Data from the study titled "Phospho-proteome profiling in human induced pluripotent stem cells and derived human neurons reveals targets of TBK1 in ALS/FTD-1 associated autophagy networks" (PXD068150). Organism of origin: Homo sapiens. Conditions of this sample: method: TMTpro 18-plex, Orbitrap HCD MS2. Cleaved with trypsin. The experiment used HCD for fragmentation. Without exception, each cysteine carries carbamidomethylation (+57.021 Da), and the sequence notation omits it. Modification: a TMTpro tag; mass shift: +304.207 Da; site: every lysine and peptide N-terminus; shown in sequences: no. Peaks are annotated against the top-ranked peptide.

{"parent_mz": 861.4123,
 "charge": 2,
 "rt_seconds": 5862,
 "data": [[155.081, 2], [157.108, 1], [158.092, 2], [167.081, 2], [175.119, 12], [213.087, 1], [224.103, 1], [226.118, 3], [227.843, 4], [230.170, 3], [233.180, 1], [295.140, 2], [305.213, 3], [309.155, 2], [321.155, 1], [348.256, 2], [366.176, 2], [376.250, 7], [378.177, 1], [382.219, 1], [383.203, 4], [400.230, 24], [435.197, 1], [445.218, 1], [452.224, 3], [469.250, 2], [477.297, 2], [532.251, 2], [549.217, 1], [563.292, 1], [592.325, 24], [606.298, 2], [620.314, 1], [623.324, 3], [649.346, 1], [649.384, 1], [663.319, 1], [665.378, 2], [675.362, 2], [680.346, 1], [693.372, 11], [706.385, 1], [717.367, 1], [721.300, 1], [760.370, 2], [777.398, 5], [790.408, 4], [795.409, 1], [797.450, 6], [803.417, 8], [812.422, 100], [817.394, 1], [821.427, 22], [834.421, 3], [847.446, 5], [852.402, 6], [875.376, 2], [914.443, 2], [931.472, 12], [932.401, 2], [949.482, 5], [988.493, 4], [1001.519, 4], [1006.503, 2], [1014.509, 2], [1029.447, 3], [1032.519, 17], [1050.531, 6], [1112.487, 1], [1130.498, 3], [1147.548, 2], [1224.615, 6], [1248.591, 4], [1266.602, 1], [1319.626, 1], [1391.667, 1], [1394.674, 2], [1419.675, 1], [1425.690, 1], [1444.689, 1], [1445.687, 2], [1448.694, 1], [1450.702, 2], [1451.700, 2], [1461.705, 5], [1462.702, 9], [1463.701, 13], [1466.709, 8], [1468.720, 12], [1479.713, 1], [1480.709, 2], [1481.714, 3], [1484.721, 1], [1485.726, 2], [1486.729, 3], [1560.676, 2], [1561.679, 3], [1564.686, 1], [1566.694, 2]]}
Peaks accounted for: int. PG 155.081, y1-H2O 157.108, y1-NH3 158.092, y1 175.119, int. PQ 226.118, cleaved tag 305.213, int. PGPG 309.155, a1 348.256, b1 376.250, y3-H2O 382.219, y3-NH3 383.203, y3 400.230, y4-H3PO4 469.250, b2 477.297, y4-H2O 549.217, b3 592.325, y6-H3PO4 623.324, a4 665.378, b4-H2O 675.362, y7-H3PO4 680.346, b4 693.372, y6 721.300, y8-H3PO4 777.398, precursor-H3PO4^2+ 812.422, y9-H3PO4 834.421, b6 847.446, precursor-H2O^2+ 852.402, y8 875.376, y10-H3PO4 931.472, y9 932.401, b8 1001.519, y10 1029.447, y11-H3PO4 1032.519, y11-H2O 1112.487, y11 1130.498, y12-H3PO4 1147.548, b11-H3PO4 1224.615, y13-H3PO4 1248.591
Ranking:
#1 ATDTPGPGPGS[Phospho]PQR (firm)
Elemental formula: C63[13C]7H114N19[15N]2O27P
Calculated monoisotopic mass: 1720.8106 Da
Precursor error: -0.3 ppm
Intensity explained: 61%
Bonds covered: 9 of 13
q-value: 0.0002
Organism: Homo sapiens
Observed mass: 1720.810 Da